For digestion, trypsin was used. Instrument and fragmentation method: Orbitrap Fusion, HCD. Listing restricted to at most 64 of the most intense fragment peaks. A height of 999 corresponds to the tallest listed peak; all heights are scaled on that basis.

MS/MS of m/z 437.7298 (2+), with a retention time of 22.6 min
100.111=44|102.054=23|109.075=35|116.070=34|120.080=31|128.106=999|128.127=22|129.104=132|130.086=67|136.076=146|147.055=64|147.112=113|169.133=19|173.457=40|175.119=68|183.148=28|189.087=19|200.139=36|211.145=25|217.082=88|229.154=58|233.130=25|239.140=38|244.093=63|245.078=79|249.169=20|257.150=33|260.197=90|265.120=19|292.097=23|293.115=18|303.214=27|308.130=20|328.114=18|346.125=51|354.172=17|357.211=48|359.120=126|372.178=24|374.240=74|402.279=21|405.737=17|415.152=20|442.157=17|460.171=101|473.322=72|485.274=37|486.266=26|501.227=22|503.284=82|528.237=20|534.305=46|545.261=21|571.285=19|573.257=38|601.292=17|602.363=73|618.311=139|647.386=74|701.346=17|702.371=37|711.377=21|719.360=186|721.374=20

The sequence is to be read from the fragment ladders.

Converting the precursor at m/z 437.7298 (2+) to neutral mass gives 873.445 Da.

y ions read from the C-terminal end; the starting point is water plus a proton (19.018):
y1 147.112: +128.094 = K
y2 260.197: +113.085 = L/I
y3 374.240: +114.043 = N
y4 503.284: +129.044 = E
y5 618.311: +115.027 = D
y6 719.360: +101.049 = T
Difference between MH+ and the last y ion: 155.09 = L/I with the terminal +42.01

b ions in order from the N-terminus, measured from a proton (1.007):
b2 257.150: +256.143 = possibly K + Q (order not shown)
b3 372.178: +115.028 = D

This spectrum was matched to [+42.0106]-ITDENLK, which has a computed mass of 873.444 Da. The steps do not tell L from I, so the letters chosen there are not shown by the ladders.

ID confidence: probable, 85%
Marked peaks: 147.112 y1, 260.197 y2, 374.240 y3, 503.284 y4, 618.311 y5, 719.360 y6, 257.150 b2, 372.178 b3, 129.104 y1-H2O, 130.086 y1-NH3, 357.211 y3-NH3, 485.274 y4-H2O, 701.346 y6-H2O, 239.140 b2-H2O, 128.106 a1, 229.154 a2, 189.087 int TD-CO, 217.082 int TD, 244.093 int EN, 245.078 int DE, 328.114 int TDE-H2O, 346.125 int TDE, 359.120 int DEN, 460.171 int TDEN, 102.054 imm E